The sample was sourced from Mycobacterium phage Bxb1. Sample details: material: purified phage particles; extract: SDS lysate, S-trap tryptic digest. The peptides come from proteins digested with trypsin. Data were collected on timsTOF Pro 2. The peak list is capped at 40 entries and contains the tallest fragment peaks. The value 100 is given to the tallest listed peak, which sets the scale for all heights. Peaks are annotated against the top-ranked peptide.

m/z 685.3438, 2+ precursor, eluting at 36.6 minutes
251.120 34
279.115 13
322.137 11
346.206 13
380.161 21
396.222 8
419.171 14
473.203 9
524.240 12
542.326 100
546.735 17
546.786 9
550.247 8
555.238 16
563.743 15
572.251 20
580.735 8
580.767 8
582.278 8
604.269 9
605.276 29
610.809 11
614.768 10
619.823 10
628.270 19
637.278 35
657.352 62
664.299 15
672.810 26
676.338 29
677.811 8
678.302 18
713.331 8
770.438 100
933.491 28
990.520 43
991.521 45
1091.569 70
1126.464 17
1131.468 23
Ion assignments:
- 346.206: y(3) +QAK
- 542.326: y(5) +PV
- 657.352: y(6) +D
- 770.438: y(7) +L
- 933.491: y(8) +Y
- 990.520: y(9) +G
- 1091.569: y(10) +T
- 619.823: y(11)++ +F
- 279.115: b(2) +MF
- 380.161: b(3) +T
- 713.331: b(6) +GYL
- 610.809: y(11)-H2O++
- 419.171: b(4)-H2O
- 251.120: a(2)
- 676.338: prec-H2O++
- 322.137: int. TGY
- 396.222: int. PVQA
- 991.521: y(9) 13C
Putative peptide: MFTGYLDPVQAK (confidence 0.99)
Modifications: none; Formula: C63H96N14O18S; Precursor error: -1.3 ppm; Intensity explained: 65%; Neutral mass: 1368.673 Da; Order not fixed by the main ion series: P8-V9, Q10-K12